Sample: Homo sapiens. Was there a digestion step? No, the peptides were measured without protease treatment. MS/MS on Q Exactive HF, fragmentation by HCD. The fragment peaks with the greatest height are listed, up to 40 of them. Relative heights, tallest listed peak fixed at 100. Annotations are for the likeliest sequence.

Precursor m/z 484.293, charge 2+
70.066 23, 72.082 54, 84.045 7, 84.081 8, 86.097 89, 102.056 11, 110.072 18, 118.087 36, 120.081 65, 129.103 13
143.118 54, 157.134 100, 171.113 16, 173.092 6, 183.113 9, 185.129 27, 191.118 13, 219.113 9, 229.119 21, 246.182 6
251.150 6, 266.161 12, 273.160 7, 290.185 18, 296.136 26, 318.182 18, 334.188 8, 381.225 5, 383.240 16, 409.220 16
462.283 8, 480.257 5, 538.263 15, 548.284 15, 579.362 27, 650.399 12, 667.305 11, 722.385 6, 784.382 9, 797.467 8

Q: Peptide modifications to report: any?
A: Modifications to report: none.

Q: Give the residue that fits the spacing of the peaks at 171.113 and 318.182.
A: The gap comes to 147.069. The residue that fits is phenylalanine (F), residue mass 147.068.

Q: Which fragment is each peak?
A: imm(P) at 70.066, imm(V) at 72.082, imm(K-17) at 84.081, imm(L/I) at 86.097, imm(H) at 110.072, y1 at 118.087, imm(F) at 120.081, a2 at 143.118, b2 at 171.113, internal FA-28 at 191.118, internal FA at 219.113, y2 at 246.182, internal HK at 266.161, y5^2 at 290.185, b3 at 318.182, internal PVH at 334.188, y3 at 383.240, internal PVHK at 462.283, y5 at 579.362, y6 at 650.399, y7 at 797.467

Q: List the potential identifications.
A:
  GLFAPVHKV: 99%

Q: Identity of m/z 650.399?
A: m/z 650.399: y6, the last 6 residues (APVHKV), charge 1+.

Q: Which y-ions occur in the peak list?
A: y1, y2, y3, y5, y6 and y7.

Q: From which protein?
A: CAP-Gly domain-containing linker protein 1 (CLIP1, P30622), residues 270 to 278.

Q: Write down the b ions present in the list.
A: b2 and b3.